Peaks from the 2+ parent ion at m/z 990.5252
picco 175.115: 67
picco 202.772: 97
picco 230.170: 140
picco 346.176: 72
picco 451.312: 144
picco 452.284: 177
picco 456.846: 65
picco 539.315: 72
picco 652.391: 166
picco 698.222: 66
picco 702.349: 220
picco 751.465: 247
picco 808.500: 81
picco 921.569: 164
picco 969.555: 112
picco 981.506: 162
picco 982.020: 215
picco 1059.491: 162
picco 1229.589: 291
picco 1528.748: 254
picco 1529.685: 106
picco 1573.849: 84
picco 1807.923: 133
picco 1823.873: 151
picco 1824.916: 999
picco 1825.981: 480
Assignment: (tmtpro)-FSLVGIGGQDLNEGNR
Chance of being right: 90%
Also possible: none
Modifications: a TMTpro tag on the N-terminus; Molecular formula: C79[13C]7H139N23[15N]2O28; Calculated mass: 1979.0397 Da; Error: -1.9 ppm; Share of listed intensity explained: 45%; Bonds covered: 7 of 15
What each peak is: 452.284 [b(1)], 539.315 [b(2)], 652.391 [b(3)], 702.349 [y(6)], 751.465 [b(4)], 808.500 [b(5)], 921.569 [b(6)], 981.506 [parent-H2O²⁺], 982.020 [parent-NH3²⁺], 1059.491 [y(10)], 1229.589 [y(12)], 1528.748 [y(15)]

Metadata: Organisms in this study: Homo sapiens and Bos taurus. The sample: strain: Expi293; material: cell line tryptic peptides; treatment: Tris quench. The proteins were cleaved with trypsin. MS2 spectra: HCD, acquired on Orbitrap Ascend.